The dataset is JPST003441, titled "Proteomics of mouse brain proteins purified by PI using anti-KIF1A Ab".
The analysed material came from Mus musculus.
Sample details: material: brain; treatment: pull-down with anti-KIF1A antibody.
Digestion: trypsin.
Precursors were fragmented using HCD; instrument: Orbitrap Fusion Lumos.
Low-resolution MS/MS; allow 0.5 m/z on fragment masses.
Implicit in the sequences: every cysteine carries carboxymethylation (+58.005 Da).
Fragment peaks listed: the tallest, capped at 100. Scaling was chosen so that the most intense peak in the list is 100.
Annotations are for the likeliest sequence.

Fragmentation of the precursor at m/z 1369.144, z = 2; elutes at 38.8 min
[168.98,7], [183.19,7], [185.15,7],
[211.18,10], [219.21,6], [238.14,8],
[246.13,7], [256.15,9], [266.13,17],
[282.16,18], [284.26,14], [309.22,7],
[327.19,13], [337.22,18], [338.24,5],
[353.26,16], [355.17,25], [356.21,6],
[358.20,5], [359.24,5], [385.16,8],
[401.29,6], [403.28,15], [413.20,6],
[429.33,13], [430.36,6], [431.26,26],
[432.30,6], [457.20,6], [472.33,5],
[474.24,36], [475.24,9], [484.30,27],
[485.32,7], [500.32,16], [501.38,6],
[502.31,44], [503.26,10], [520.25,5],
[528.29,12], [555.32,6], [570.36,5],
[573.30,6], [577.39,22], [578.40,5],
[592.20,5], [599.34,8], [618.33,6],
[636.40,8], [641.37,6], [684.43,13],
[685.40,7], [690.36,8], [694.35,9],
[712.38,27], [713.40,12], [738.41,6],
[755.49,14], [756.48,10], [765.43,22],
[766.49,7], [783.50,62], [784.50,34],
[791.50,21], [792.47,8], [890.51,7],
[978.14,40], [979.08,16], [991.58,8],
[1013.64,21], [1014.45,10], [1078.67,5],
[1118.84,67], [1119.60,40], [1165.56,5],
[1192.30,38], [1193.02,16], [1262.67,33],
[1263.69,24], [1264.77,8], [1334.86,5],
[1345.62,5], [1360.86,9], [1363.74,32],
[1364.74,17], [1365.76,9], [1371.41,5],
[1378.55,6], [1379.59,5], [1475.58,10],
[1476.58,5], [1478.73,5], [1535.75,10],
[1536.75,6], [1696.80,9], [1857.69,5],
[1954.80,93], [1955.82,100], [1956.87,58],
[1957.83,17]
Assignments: 168.98: b2, 238.14: b3-H2O, 246.13: y2, 256.15: b3, 327.19: a4, 337.22: b4-H2O, 355.17: b4, 356.21: b4 M+1, 359.24: y3, 474.24: a5, 484.30: b5-H2O, 485.32: b5-H2O M+1, 502.31: b5, 520.25: y4, 577.39: y5, 578.40: y5 M+1, 599.34: b6, 684.43: a7, 690.36: y6, 694.35: b7-H2O, 712.38: b7, 713.40: b7 M+1, 755.49: a8, 765.43: b8-H2O, 783.50: b8, 784.50: b8 M+1, 791.50: y7, 792.47: y7 M+1, 890.51: y8, 978.14: y18^2, 991.58: y9, 1013.64: y19^2 or a10, 1078.67: y10, 1118.84: y21^2, 1165.56: y11, 1192.30: y22^2, 1262.67: y12, 1263.69: y12 M+1, 1363.74: y13, 1364.74: y13 M+1, 1475.58: b14, 1476.58: b14 M+1, 1478.73: y14, 1535.75: y15, 1536.75: y15 M+1, 1696.80: y16, 1857.69: y17, 1954.80: y18, 1955.82: y18 M+1
What it could be: {"APSVFPLAPCCGDTPSSTVTLGCLVK": "almost certain, 99%"}
Monoisotopic mass: 2736.2696 Da | Bonds covered: 23 of 25 | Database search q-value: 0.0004 | Measured neutral mass: 2736.273 Da